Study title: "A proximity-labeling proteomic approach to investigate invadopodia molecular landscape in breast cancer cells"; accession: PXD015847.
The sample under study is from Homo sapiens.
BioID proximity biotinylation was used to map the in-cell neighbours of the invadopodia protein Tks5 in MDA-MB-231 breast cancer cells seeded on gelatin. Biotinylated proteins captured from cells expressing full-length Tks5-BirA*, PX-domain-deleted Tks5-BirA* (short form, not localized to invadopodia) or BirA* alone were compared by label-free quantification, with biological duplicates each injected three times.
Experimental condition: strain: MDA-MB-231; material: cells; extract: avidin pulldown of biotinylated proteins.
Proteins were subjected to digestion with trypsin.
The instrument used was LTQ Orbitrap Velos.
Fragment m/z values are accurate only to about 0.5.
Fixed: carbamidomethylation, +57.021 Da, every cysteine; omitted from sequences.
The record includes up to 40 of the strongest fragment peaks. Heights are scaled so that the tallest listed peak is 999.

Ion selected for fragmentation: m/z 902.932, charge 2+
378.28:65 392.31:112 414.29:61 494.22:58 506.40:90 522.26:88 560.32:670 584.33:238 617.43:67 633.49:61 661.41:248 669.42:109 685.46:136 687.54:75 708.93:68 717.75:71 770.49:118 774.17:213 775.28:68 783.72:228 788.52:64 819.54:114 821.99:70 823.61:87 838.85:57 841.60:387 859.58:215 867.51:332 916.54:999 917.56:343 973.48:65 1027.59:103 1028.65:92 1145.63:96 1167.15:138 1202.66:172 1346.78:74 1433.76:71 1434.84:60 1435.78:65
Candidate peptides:
1. EEISGSGTQPGGAKEETK: 0.99
Modified residues: none
Chemical formula: C73H121N21O32
Calculated monoisotopic mass: 1803.8487 Da
Explained intensity: 38%
Protein: Zinc finger and BTB domain-containing protein 9 (ZBTB9, Q96C00)
Position in protein: 294-311
Fragment assignments: 916.54: y9, 917.56: y9 13C, 774.17: y16^2, 1202.66: y12, 819.54: y8, 1027.59: y10-NH3, 1145.63: y11, 506.40: y4, 687.54: y6-H2O, 1346.78: y14, 1433.76: y15, 617.43: y5-NH3, 1434.84: y15 13C